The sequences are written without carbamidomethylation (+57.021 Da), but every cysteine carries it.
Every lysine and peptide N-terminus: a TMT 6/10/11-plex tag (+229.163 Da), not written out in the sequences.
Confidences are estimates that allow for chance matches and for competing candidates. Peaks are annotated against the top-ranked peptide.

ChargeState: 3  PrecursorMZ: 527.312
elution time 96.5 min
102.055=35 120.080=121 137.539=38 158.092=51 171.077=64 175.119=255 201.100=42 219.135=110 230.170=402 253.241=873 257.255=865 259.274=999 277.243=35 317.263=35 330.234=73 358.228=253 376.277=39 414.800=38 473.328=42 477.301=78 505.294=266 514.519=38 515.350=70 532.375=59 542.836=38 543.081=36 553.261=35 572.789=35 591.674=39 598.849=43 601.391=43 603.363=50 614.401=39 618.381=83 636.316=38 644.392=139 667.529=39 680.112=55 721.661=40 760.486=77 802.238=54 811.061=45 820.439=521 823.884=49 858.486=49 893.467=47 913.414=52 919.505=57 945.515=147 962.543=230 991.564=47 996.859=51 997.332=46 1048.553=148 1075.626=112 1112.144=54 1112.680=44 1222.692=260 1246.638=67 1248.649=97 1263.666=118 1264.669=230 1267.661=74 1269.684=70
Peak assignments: y(1) 175.119, y(2) 532.375, y(4) 760.486, y(6) 962.543, y(7) 1075.626, y(8) 1222.692, b(1) 358.228, b(2) 505.294, b(3) 618.381, b(5) 820.439, b(6) 919.505, b(7) 1048.553, y(1)-NH3 158.092, y(2)-NH3 515.350, y(3)-NH3 644.392, y(5)-NH3 858.486, y(6)-NH3 945.515, a(1) 330.234, a(2) 477.301, E immonium 102.055, F immonium 120.080, intact tag 230.170
What it could be: {"QFLSDVEKR": "99%"}
Mods: only the fixed ones
Formula: C65[13C]8H120N16[15N]2O20
Explained intensity: 42%
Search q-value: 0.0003
Protein: Peptidase M24 domain-containing protein (MGAL_10B088931, A0A8B6DFV3)
Location: 262-270
Protein's organism: Mytilus galloprovincialis
Precursor neutral mass: 1578.914 Da
Order taken from the database: S4-D5

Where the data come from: The sample analysed here came from Mytilus galloprovincialis. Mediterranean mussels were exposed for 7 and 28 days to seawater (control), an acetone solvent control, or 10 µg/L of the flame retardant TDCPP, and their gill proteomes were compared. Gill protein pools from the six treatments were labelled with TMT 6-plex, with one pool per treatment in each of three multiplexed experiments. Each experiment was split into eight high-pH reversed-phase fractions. Recorded for this sample: run type: fraction series; material: gills; mixed conditions: control, solvent control (acetone) and TDCPP 10 µg/L at 7 and 28 days; extract: high pH reversed-phase peptide fraction; fraction: fraction 5. Proteins were cut into peptides with trypsin. Instrument used: LTQ Orbitrap Elite.